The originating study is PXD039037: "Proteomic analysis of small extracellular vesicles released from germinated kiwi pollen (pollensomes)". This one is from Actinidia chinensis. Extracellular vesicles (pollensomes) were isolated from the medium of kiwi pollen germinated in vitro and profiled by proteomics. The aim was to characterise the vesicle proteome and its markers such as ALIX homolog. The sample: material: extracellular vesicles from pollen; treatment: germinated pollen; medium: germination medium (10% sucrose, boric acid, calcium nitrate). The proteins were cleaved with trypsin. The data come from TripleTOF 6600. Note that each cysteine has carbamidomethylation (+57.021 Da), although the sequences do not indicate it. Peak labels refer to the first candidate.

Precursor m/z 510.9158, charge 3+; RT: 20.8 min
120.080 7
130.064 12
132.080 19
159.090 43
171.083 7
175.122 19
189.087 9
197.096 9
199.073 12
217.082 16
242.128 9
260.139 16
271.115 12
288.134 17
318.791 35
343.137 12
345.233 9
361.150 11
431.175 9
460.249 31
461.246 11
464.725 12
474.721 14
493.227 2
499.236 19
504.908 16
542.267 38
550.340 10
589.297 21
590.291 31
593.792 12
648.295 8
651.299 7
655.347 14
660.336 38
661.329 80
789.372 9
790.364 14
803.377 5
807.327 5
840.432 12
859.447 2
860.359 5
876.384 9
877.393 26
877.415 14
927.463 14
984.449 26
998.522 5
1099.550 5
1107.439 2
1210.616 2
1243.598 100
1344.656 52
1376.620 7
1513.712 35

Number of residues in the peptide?
The peptide has 14 residues.

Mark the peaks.
y4 (542.267) | y5 (655.347) | y7 (840.432) | y8 (927.463) | y10 (1099.550) | y11++ (593.792) | y12 (1243.598) | y13 (1344.656) | b2 (288.134) | b9 (876.384) | a2 (260.139) | precursor-H2O+++ (504.908) | immonium W (159.090)

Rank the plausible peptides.
WTGSTASNAITHER
Reliability: confident, 99%
Also possible: nothing close

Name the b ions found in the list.
b2 and b9.

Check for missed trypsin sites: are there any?
No missed cleavages.

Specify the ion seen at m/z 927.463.
Ion y8 is the peak at m/z 927.463: the last 8 residues (SNAITHER), charge 1+.